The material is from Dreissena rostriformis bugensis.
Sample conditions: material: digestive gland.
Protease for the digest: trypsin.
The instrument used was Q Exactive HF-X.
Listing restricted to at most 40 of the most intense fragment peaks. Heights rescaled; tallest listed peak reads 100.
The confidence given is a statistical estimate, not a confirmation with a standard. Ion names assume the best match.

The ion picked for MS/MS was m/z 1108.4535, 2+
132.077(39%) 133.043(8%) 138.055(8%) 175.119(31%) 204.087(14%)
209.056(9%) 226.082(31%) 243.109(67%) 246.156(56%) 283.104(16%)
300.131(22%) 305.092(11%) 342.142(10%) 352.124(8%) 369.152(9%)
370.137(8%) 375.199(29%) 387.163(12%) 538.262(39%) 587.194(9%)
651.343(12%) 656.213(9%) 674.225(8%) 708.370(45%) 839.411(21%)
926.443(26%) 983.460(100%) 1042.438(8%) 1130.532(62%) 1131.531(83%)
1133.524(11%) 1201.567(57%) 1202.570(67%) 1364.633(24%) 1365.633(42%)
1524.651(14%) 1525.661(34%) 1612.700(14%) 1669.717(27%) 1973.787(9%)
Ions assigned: C(cam) immonium = 133.04; y1 = 175.12; b2-NH3 = 226.08; b2 = 243.11; y2 = 246.16; b3-NH3 = 283.10; b3 = 300.13; GSC(cam) internal = 305.09; b4-H2O = 369.15; b4-NH3 = 370.14; b4 = 387.16; b6-NH3 = 587.19; b7-NH3 = 674.23; y19-H2O^2 = 1042.44; y10 = 1131.53; y11 = 1202.57; y12 = 1365.63; y13 = 1525.66; y14 = 1612.70; y15 = 1669.72; y18 = 1973.79
Match: NQGSC(cam)GSC(cam)YAFASLAMNEAR with a sodium ion in place of a proton (+21.982 Da); the site is not settled (90%)
Protein match: Dipeptidyl peptidase 1 (DPMN_120443, A0A9D4JS42)
Measured neutral mass: 2214.892 Da